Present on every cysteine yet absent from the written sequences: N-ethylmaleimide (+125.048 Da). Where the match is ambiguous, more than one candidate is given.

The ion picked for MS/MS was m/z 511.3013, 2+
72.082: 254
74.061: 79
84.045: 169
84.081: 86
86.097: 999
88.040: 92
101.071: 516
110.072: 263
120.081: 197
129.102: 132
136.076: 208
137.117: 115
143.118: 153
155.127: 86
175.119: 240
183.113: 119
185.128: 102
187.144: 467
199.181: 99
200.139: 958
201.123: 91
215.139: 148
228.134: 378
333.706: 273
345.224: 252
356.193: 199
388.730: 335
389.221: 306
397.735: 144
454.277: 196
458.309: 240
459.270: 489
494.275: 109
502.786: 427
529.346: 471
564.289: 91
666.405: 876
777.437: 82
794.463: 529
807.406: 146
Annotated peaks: y1 = 175.119, y3 = 345.224, y4 = 458.309, y5 = 529.346, y6 = 666.405, y6²⁺ = 333.706, y7 = 794.463, y7²⁺ = 397.735, y8²⁺ = 454.277, b2 = 228.134, b3 = 356.193, b5 = 564.289, y7-NH3 = 777.437, y7-NH3²⁺ = 389.221, a2 = 200.139, parent-NH3²⁺ = 502.786, AL internal = 185.128, immonium Q-NH3 = 84.045, immonium L/I = 86.097, immonium Q = 101.071, immonium H = 110.072
ID: NLQHALGLR, 99%
Modifications: none
Monoisotopic mass: 1020.5829 Da
Mass error: +5.1 ppm
Backbone bonds with an ion: 7 of 8
Termini: one end was not made by the enzyme
Order not fixed by the main ion series: G7-L8

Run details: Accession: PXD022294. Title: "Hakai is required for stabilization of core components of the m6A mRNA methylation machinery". The sample originates from Drosophila melanogaster. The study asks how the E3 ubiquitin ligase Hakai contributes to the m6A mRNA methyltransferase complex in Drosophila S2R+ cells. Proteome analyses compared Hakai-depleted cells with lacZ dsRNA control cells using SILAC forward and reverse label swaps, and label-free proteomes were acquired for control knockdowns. The sample: strain: S2R+; material: cells; silac mix: Hakai knockdown (heavy) vs lacZ control knockdown (light), forward. Protease: trypsin. Mass spectrometer: Q Exactive Plus. Fragmentation method: HCD.